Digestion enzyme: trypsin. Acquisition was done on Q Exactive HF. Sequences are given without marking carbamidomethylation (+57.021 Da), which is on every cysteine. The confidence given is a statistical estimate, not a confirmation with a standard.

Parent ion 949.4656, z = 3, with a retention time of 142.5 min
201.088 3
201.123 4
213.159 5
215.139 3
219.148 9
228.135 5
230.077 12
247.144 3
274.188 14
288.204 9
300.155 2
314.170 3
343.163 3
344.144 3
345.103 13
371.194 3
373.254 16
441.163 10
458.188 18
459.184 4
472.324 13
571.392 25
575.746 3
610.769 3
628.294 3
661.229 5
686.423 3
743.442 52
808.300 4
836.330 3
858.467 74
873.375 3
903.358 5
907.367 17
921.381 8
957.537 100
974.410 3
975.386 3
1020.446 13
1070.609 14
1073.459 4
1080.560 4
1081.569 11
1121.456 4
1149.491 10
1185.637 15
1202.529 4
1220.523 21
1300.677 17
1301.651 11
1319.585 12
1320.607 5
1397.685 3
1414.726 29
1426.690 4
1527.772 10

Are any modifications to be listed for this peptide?
Yes, specifically deamidation on N3.

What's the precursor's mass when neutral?
Multiplying (m/z − 1.00728) by 3 gives a neutral mass of 2845.375 Da.

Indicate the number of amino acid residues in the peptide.
Peptide length = 26 residues.

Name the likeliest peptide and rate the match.
VFN[Deamidated]SEEEAIEAVLNDDIVDGDVVVVR (90%)

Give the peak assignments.
y9 (957.54) | y8 (858.47) | y7 (743.44) | y13 (1414.73) | y5 (571.39) | b11 (1220.52) | internal LNDD (458.19) | b8 (907.37) | y12 (1300.68) | y3 (373.25) | y11 (1185.64) | y2 (274.19) | y10 (1070.61) | b9 (1020.45) | y4 (472.32) | internal NDD (345.10) | internal ND (230.08) | b12 (1319.59) | b10 (1149.49) | a2 (219.15) | internal VL (213.16) | internal LN (228.14) | b11-H2O (1202.53) | y13-NH3 (1397.69) | b7 (836.33) | y6 (686.42) | internal LND (343.16) | internal DDI (344.14) | b2 (247.14) | internal GDVV (371.19) | internal EA (201.09) | internal EAI (314.17) | internal EAV (300.16)

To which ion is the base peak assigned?
The m/z 957.537 peak is y9, meaning the last 9 residues (VDGDVVVVR), charge 1+.

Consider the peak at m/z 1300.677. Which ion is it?
That's y12 at m/z 1300.677, in other words the last 12 residues (DDIVDGDVVVVR), charge 1+.

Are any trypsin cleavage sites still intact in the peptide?
No.